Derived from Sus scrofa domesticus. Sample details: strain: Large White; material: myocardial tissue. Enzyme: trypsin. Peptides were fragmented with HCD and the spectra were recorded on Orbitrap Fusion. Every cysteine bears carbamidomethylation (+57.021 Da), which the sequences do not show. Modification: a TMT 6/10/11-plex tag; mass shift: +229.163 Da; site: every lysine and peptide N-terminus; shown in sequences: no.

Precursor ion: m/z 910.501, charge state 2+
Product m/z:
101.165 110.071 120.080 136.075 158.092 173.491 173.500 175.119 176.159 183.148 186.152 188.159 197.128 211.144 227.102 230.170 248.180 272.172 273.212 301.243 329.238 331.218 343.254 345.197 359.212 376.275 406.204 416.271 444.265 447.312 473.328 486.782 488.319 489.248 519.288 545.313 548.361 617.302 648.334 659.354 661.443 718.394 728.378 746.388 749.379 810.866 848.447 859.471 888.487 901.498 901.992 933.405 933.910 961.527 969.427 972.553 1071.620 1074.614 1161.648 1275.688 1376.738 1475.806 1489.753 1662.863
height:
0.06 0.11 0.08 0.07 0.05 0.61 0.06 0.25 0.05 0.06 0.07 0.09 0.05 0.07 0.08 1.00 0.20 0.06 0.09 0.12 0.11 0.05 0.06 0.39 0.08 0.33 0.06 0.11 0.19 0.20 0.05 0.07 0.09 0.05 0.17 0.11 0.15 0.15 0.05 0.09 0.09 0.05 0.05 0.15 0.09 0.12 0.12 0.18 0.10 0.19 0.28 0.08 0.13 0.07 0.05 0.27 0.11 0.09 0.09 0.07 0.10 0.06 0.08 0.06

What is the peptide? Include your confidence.
1. DVTNSLLVTELGSSR [very high, 99%]

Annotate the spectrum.
| m/z | ion |
|---|---|
| 230.17 | tag ion |
| 345.20 | b1 |
| 901.99 | parent-NH3++ |
| 972.55 | b7 |
| 175.12 | y1 |
| 444.27 | b2 |
| 901.50 | parent-H2O++ |
| 859.47 | b6 |
| 519.29 | y5 |
| 746.39 | b5 |
| 848.45 | y8 |
| 545.31 | b3 |
| 1071.62 | b8 |
| 416.27 | a2 |
| 1376.74 | y13 |
| 659.35 | b4 |
| 1161.65 | y11 |
| 749.38 | y7 |
| 1074.61 | y10 |
| 1275.69 | y12 |
| 961.53 | y9 |
| 1475.81 | y14 |
| 406.20 | y4 |
| 718.39 | a5 |
| 728.38 | b5-H2O |
| 158.09 | y1-NH3 |
| 648.33 | y6 |